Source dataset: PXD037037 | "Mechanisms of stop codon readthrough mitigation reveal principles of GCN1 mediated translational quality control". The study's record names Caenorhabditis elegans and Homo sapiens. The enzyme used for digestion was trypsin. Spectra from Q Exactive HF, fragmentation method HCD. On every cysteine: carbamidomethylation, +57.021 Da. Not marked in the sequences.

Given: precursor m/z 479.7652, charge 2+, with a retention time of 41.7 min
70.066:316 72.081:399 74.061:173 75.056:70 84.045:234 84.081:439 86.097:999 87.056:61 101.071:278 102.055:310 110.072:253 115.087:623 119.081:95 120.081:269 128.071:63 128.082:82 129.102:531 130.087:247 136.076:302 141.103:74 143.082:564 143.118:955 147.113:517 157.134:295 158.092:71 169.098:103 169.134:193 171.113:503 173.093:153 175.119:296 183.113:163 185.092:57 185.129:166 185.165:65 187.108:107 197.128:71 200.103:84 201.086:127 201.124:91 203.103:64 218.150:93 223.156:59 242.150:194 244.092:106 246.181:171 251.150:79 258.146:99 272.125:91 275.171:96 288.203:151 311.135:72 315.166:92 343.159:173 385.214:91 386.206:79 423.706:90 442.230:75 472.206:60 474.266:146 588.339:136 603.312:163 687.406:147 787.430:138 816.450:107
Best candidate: AAEVENVVK
Match probability: 99%
Formula: C41H71N11O15
Theoretical neutral mass: 957.5131 Da
Precursor mass error: +2.9 ppm
Explained intensity: 37%
From protein: Plant Late Embryo Abundant (LEA) related (lea-1, H2FLL1)
Residues: 1272-1280
What each peak is: 147.11 = y1+; 246.18 = y2+; 588.34 = y5+; 687.41 = y6+; 816.45 = y7+; 143.08 = b2+; 272.13 = b3+; 129.10 = y1-H2O+; 130.09 = y1-NH3+; 115.09 = a2+; 343.16 = internal VEN; 442.23 = internal VENV; 472.21 = internal EVEN; 72.08 = imm V; 84.05 = imm E-H2O; 84.08 = imm K-NH3; 87.06 = imm N; 102.06 = imm E